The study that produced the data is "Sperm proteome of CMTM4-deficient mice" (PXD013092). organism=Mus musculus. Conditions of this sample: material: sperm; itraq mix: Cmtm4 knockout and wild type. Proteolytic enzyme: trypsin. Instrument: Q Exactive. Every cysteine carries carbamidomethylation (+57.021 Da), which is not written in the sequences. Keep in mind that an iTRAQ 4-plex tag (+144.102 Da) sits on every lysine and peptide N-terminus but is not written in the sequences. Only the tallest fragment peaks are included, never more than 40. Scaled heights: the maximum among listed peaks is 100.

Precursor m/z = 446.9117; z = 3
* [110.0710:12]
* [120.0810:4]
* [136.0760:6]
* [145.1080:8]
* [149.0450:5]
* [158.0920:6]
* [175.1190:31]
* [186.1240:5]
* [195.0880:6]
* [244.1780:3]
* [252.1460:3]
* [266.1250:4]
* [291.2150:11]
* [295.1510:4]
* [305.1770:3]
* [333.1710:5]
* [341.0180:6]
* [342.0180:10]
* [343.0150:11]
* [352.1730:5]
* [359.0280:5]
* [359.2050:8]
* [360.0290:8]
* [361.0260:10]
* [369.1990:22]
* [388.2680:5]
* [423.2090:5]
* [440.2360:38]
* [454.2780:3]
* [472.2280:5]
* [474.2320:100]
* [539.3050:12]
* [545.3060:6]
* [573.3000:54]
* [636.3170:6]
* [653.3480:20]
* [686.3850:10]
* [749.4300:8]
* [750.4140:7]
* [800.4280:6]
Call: VDDVINVAGHR
Assignment confidence: almost certain
Could also be: none in contention
Molecular formula: C54[13C]3H95N18[15N]O18; Monoisotopic mass: 1337.7173 Da; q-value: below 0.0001; Species: Mus musculus; Precursor neutral mass: 1337.713 Da; Residues the ladder does not order: G9-H10
Fragment annotation:
mz,ion
110.0710,H immonium
145.1080,cleaved tag
158.0920,y1-NH3
175.1190,y1
195.0880,GH internal
244.1780,b1
266.1250,AGH internal
295.1510,y2-NH3
352.1730,y3-NH3
359.2050,b2
369.1990,y3
423.2090,y4-NH3
440.2360,y4
474.2320,b3
539.3050,y5
545.3060,a4
573.3000,b4
636.3170,y6-NH3
653.3480,y6
686.3850,b5
800.4280,b6